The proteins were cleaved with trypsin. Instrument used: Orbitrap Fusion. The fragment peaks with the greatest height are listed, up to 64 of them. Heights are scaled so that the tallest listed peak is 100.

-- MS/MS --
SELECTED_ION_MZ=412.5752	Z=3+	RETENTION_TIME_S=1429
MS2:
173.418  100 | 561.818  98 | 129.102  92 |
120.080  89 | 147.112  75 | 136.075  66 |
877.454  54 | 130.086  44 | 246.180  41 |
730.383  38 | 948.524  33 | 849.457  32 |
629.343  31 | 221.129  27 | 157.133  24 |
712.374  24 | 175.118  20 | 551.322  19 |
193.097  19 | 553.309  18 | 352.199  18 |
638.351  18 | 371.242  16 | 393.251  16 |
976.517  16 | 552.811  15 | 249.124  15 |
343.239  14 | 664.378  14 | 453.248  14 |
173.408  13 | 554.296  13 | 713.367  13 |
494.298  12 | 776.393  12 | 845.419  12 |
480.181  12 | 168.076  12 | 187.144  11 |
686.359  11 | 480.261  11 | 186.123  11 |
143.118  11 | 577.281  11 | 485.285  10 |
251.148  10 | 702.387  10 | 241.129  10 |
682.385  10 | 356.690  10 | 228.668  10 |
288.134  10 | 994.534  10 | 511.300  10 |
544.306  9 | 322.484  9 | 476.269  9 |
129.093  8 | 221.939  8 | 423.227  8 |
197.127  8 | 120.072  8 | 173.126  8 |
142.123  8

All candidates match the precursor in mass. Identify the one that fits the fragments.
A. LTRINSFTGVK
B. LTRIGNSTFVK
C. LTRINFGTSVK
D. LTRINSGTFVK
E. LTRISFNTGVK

Choice D (LTRINSGTFVK). In terms of matched b and y ions, the counts are 8 for A, 9 for B, 7 for C, 11 for D and 6 for E.

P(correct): 0.99
What each peak is: 147.112 y1+, 246.180 y2+, 393.251 y3+, 197.127 y3++, 494.298 y4+, 551.322 y5+, 638.351 y6+, 511.300 y9++, 561.818 y10++, 371.242 b3+, 186.123 b3++, 129.102 y1-H2O+, 130.086 y1-NH3+, 552.811 y10-H2O++, 553.309 y10-NH3++, 187.144 a2+, 343.239 a3+, 485.285 TRIN internal, 120.080 imm(F)